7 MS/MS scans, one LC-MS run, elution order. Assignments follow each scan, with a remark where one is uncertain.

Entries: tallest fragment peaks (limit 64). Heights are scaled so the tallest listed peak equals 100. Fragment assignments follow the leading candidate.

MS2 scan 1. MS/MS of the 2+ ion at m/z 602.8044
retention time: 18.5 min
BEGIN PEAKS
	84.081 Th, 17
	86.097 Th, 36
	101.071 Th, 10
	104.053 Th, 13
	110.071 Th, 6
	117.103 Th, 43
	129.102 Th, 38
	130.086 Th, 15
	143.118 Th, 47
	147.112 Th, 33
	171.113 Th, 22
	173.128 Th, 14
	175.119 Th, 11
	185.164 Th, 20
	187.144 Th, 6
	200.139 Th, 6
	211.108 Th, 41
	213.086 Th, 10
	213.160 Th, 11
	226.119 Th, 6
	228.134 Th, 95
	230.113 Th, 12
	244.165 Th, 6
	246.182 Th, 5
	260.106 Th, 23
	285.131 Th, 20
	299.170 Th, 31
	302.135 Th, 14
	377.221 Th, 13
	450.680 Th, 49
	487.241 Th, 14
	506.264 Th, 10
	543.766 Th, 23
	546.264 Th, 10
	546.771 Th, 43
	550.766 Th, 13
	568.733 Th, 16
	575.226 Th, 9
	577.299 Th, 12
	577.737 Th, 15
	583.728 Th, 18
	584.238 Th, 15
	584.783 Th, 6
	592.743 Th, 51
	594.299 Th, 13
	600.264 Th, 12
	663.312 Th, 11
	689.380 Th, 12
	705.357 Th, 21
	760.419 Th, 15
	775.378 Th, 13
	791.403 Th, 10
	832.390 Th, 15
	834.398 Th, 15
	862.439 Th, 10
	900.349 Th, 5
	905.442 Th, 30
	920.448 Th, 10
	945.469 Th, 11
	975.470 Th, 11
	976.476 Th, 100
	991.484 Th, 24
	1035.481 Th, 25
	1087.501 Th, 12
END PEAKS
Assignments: 147.112 y1 +K, 246.182 y2 +V, 377.221 y3 +M, 506.264 y4 +E, 577.299 y5 +A, 705.357 y6 +Q, 834.398 y7 +E, 905.442 y8 +A, 976.476 y9 +A, 228.134 b2 +VQ, 299.170 b3 +A, 129.102 y1-H2O, 130.086 y1-NH3, 1087.501 y10-NH3, 543.766 y10-H2O++, 211.108 b2-NH3, 200.139 a2, 84.081 imm. K-NH3, 101.071 imm. Q, 104.053 imm. M
Best candidate: VQAAEQAEMVK picked at isotope +1 [0.99]

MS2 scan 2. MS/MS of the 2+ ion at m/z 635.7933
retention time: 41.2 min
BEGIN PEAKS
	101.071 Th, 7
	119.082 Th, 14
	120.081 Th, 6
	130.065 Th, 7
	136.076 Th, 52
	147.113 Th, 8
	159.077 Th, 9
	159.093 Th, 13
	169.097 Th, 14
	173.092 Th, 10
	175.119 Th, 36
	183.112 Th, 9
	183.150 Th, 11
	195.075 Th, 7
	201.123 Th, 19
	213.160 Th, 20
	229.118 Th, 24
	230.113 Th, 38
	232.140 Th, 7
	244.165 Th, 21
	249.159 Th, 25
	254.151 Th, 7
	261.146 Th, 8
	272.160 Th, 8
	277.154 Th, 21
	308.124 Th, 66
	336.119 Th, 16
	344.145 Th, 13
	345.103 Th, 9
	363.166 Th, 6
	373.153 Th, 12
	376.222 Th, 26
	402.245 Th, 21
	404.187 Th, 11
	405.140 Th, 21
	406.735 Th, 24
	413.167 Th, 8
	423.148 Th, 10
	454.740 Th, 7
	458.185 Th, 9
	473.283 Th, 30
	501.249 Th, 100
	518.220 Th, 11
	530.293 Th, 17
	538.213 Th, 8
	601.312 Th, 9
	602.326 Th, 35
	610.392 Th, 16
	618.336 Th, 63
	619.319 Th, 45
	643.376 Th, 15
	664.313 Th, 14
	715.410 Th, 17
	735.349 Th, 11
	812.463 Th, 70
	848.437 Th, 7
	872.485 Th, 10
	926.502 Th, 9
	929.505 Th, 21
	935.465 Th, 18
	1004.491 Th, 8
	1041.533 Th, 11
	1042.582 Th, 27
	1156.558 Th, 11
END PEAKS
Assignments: 147.113 y1 +K, 501.249 y4 +PPC(+57.02), 664.313 y5 +Y, 735.349 y6 +A, 848.437 y7 +L, 935.465 y8 +S, 336.119 b2 +(+57.02)-DY, 423.148 b3 +S, 405.140 b3-H2O, 518.220 b4-H2O, 308.124 a2, 254.151 int(SLA-H2O), 272.160 int(SLA), 136.076 imm. Y
Best candidate: (+57.02)-DYSLAYPPC(+57.02)K [0.65]; or D(+57.02)YSLAYPPC(+57.02)K [0.05]
Positional isomers that this scan does not fully resolve.

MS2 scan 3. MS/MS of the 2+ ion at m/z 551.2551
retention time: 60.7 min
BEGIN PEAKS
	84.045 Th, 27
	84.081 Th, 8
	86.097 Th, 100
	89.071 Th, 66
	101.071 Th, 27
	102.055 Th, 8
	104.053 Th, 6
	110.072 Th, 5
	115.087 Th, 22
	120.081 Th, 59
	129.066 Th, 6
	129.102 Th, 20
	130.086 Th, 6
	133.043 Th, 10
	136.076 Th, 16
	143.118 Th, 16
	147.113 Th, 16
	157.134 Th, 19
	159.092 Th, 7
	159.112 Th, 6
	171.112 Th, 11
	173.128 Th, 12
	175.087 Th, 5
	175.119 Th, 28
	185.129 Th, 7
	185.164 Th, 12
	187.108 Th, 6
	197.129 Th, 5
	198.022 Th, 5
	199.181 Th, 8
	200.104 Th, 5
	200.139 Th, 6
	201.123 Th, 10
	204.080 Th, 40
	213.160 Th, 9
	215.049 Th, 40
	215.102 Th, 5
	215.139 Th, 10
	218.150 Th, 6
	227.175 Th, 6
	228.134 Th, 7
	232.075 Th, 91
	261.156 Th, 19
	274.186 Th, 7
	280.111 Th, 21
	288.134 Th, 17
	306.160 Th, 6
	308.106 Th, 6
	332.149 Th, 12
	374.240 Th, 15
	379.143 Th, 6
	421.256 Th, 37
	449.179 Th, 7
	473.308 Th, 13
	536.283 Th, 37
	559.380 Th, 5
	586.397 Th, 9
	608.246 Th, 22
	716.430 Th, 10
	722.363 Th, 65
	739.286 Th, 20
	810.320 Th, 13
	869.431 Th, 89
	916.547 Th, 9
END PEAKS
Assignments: 175.119 y1 +R, 274.186 y2 +V, 421.256 y3 +F, 536.283 y4 +D, 722.363 y5 +W, 869.431 y6 +F, 232.075 b2 +AC(+57.02), 379.143 b3 +F, 204.080 a2, 449.179 int(FWD), 120.081 imm. F, 133.043 imm. C(cam), 159.092 imm. W
Best candidate: AC(+57.02)FWDFVR picked at isotope +1 [0.99]

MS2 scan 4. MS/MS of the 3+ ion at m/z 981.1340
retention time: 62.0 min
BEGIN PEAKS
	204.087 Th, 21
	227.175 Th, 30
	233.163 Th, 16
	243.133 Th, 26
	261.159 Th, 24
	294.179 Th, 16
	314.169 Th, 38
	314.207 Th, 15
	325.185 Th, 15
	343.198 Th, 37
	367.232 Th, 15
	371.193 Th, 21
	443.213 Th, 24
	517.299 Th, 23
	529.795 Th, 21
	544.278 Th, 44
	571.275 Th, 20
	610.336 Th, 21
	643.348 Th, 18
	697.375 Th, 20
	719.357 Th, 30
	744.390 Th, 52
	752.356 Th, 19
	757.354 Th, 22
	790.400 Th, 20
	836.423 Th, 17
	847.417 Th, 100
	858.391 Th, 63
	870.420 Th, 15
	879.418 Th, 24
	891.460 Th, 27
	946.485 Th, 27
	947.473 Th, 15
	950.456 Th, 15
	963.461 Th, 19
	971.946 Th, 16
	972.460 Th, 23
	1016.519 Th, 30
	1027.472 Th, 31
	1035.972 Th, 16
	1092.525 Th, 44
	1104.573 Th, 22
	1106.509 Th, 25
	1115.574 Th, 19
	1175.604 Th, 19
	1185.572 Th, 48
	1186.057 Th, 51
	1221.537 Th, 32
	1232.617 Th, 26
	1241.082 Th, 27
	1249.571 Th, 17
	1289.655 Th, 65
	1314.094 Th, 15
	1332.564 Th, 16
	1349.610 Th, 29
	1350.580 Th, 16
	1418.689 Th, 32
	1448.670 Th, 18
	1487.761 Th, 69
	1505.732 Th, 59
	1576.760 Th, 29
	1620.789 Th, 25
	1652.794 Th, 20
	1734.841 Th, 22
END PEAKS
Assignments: 517.299 y5, 719.357 y7 +SD, 790.400 y8 +A, 847.417 y9 +G, 946.485 y10 +V, 1106.509 y11 +C(+57.02), 1221.537 y12 +D, 1349.610 y13 +Q, 1448.670 y14 +V, 879.418 y17++ +HTA, 971.946 y19++ +NA, 1035.972 y20++ +Q, 1092.525 y21++ +L, 1185.572 y22++ +W, 1249.571 y23++ +Q, 1314.094 y24++ +E, 314.169 b3 +AEL, 443.213 b4 +E, 571.275 b5 +Q, 757.354 b6 +W, 870.420 b7 +L, 314.207 y3-NH3, 1332.564 y13-NH3, 1027.472 y20-NH3++, 1241.082 y23-NH3++, 371.193 int(LEQ)
Best candidate: AELEQWLQNAHTAVQDC(+57.02)VGASDEGAIK picked at isotope +1 [0.99]

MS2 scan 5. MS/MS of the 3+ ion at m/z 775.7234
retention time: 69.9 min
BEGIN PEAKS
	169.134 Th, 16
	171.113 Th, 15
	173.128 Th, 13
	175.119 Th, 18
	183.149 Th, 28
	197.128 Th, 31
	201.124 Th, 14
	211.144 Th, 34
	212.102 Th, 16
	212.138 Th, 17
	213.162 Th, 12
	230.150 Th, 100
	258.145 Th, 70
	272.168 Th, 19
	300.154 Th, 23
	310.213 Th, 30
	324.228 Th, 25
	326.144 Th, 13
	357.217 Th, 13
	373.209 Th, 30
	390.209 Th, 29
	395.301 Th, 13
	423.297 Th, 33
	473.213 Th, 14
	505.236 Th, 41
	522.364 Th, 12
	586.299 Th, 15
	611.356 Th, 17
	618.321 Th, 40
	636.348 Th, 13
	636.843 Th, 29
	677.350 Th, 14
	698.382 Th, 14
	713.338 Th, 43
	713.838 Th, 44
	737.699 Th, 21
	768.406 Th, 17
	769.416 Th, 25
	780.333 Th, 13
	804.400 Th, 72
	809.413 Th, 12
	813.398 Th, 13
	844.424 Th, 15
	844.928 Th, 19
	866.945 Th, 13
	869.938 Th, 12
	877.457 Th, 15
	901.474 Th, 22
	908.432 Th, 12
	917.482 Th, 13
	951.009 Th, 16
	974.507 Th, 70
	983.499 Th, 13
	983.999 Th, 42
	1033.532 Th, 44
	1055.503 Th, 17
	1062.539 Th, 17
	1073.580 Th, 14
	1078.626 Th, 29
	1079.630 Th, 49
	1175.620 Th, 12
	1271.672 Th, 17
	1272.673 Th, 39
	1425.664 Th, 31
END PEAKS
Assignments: 373.209 y3 +PEK, 780.333 y6 +DEY, 908.432 y7 +K, 1055.503 y8 +F, 1425.664 y11 +PSW, 713.338 y11++, 813.398 y13++ +SI, 869.938 y14++ +I, 737.699 y18+++, 211.144 b2 +LP, 586.299 b5 +NNF, 258.145 y2-H2O, 804.400 y13-H2O++, 768.406 b7-H2O, 183.149 a2, 326.144 int(PNN), 473.213 int(PNNF), 713.838 y11++ isotope, 769.416 b7-H2O isotope
Best candidate: LPNNFISIPSWFKDEYPEK picked at isotope +1 [0.90]

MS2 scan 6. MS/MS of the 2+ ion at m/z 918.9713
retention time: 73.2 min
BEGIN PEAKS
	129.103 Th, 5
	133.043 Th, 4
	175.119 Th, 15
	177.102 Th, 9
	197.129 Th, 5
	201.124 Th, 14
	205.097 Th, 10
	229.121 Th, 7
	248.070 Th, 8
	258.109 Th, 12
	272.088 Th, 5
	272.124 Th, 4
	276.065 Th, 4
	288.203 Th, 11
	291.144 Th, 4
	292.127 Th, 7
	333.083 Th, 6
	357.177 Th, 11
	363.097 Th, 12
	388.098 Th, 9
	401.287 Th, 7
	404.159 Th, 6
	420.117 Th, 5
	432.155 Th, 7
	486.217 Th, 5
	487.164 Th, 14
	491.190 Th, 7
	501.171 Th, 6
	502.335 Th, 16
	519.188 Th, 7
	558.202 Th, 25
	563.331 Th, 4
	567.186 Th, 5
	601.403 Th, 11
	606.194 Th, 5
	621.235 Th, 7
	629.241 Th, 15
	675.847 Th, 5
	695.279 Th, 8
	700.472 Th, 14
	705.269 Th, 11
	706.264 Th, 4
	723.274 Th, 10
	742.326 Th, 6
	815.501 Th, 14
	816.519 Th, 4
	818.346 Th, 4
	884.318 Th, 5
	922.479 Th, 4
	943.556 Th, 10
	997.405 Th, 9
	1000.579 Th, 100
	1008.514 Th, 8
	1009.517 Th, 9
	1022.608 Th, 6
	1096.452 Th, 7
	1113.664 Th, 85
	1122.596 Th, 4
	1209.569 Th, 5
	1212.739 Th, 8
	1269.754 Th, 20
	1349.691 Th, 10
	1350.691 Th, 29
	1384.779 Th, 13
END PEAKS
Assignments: 175.119 y1 +R, 288.203 y2 +L, 401.287 y3 +L, 502.335 y4 +T, 601.403 y5 +V, 700.472 y6 +V, 815.501 y7 +D, 943.556 y8 +Q, 1000.579 y9 +G, 1113.664 y10 +I, 1212.739 y11 +V, 1269.754 y12 +G, 1384.779 y13 +D, 205.097 b2 +GF, 292.127 b3 +S, 567.186 b5 +C(+57.02)D, 723.274 b7 +GV, 606.194 b6-H2O, 705.269 b7-H2O, 818.346 b8-H2O, 177.102 a2, 695.279 a7, 201.124 int(VT), 248.070 int(SC(+57.02)), 272.124 int(DGV), 276.065 int(C(+57.02)D), 333.083 int(C(+57.02)DG), 363.097 int(SC(+57.02)D), 420.117 int(SC(+57.02)DG), 432.155 int(C(+57.02)DGV), 133.043 imm. C(cam)
Best candidate: GFSC(+57.02)DGVIGQDVVTLLR picked at isotope +1 [0.99]

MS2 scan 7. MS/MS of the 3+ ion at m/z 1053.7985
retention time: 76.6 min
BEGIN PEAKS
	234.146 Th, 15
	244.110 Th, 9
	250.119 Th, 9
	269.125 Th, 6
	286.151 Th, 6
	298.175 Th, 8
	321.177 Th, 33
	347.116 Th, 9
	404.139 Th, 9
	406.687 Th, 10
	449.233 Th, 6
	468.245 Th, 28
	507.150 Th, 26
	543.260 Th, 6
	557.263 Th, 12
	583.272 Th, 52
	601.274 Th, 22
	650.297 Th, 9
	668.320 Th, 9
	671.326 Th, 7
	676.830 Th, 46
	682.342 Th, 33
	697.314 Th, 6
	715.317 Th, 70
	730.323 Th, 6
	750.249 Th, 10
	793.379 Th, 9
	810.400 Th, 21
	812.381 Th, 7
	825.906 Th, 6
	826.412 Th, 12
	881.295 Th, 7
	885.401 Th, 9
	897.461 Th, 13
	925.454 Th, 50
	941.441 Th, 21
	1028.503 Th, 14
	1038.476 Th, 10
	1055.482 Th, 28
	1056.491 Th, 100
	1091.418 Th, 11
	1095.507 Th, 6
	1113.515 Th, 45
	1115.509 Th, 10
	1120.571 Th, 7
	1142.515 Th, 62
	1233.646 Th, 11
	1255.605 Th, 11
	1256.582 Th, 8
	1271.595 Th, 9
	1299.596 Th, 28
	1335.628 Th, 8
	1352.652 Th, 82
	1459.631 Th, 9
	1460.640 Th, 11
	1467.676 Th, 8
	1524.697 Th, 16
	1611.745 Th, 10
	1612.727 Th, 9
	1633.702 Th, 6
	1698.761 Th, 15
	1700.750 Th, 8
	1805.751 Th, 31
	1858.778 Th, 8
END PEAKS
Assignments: 234.146 y2 +SK, 321.177 y3 +S, 468.245 y4 +F, 583.272 y5 +D, 682.342 y6 +V, 810.400 y7 +Q, 941.441 y8 +M, 1055.482 y9 +N, 1142.515 y10 +S, 1255.605 y11 +L, 1352.652 y12 +P, 676.830 y12++, 1467.676 y13 +D, 1524.697 y14 +G, 1611.745 y15 +S, 1698.761 y16 +S, 1858.778 y17 +C(+57.02), 286.151 b2 +ER, 601.274 b4 +WE, 715.317 b5 +N, 812.381 b6 +P, 406.687 b6++, 925.454 b7 +L, 1056.491 b8 +M, 1113.515 b9 +G, 557.263 b9++, 1299.596 b10 +W, 650.297 b10++, 1459.631 b11 +C(+57.02), 730.323 b11++, 1633.702 b13 +SS, 1805.751 b15 +GD, 793.379 y7-NH3, 1335.628 y12-NH3, 668.320 y12-NH3++, 269.125 b2-NH3, 697.314 b5-H2O, 1038.476 b8-H2O, 1095.507 b9-H2O, 897.461 a7, 1028.503 a8, 1271.595 a10, 244.110 int(GW), 298.175 int(PLS), 347.116 int(WC(+57.02)), 404.139 int(GWC(+57.02)), 543.260 int(PLSNM), 1460.640 b11 isotope
Best candidate: ERWENPLMGWC(+57.02)SSGDPLSNMQVDFSSK picked at isotope +2 [0.99]

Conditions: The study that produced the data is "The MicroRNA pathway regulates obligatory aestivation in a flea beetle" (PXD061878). Sample: Psylliodes chrysocephalus. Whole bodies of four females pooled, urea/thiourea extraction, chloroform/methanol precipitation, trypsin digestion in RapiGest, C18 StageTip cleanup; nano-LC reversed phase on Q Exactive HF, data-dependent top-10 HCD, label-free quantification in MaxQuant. Sample conditions: material: whole body, adult females (pool of 4). Protein digestion was performed with trypsin. Fragmentation = HCD.